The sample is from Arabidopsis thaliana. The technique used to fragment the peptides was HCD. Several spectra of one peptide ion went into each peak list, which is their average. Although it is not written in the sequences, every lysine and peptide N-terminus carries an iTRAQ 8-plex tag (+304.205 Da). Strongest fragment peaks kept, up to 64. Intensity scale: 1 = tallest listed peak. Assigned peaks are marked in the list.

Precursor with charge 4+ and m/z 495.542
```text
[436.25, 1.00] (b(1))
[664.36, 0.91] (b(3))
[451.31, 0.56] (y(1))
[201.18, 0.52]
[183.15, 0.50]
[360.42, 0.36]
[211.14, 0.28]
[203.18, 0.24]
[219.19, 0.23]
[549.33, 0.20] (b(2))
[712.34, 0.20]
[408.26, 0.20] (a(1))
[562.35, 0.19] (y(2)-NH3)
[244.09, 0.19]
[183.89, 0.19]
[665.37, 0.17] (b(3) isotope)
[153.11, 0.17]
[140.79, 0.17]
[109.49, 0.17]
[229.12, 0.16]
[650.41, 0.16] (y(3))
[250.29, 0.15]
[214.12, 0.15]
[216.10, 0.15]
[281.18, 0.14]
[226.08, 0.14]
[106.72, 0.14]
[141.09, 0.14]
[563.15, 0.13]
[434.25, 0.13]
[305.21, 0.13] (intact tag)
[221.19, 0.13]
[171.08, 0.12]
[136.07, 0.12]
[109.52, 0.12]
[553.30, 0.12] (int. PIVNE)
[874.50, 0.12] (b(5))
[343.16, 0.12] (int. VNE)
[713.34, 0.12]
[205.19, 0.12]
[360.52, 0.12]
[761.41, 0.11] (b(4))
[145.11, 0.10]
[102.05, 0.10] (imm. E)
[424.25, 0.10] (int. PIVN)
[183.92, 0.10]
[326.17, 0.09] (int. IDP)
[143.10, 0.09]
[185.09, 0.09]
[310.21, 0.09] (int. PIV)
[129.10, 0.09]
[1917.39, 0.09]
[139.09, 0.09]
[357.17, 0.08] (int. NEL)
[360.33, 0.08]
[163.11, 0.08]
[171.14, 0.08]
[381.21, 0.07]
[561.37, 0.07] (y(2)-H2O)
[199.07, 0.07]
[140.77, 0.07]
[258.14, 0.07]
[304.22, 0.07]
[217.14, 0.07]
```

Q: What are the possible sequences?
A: MIDPIVNELAQK
Match confidence: high
Lower-ranked matches: -

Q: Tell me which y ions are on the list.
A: y1 and y3.

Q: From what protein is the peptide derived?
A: Thioredoxin M1, chloroplastic (At1g03680, O48737), residues 109 to 120.

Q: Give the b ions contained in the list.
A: b1, b2, b3, b4 and b5.

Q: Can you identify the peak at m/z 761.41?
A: That's b(4) at m/z 761.41, in other words the first 4 residues (MIDP), charge 1+.